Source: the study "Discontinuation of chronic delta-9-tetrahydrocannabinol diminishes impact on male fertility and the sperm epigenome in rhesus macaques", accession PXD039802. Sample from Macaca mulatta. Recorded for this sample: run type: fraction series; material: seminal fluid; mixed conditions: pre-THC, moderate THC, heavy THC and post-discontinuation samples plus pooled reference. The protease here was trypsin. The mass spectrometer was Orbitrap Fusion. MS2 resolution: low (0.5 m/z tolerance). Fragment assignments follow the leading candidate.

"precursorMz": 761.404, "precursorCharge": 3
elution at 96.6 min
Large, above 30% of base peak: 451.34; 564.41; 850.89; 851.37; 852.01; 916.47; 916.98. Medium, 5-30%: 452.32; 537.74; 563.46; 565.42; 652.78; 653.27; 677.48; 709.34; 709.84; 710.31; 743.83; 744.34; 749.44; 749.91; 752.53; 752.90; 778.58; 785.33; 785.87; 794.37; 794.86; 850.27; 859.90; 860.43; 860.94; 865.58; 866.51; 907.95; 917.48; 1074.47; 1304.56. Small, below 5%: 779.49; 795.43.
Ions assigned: 564.41 [y2+], 850.89 [b12-H2O++], 451.34 [y1+], 709.34 [b9++], 565.42 [y2+ isotope], 859.90 [b12++], 865.58 [y5+], 677.48 [y3+], 794.37 [b11-H2O++], 652.78 [b8++], 866.51 [y5+ isotope], 1304.56 [b8+], 778.58 [y4+], 1074.47 [b6+], 537.74 [b6++], 752.90 [b10++], 779.49 [y4+ isotope]
Matches:
- [TMTpro]-FANC[Carbamidomethyl]NYN[Deamidated]DISTLLK[TMTpro] (prob. 90%)
Chemical formula: C89[13C]14H162N20[15N]4O31S | Matched intensity: 51% | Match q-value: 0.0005 | Precursor neutral mass: 2281.190 Da | Order not fixed by the main ion series: F1-Y6, N7-D8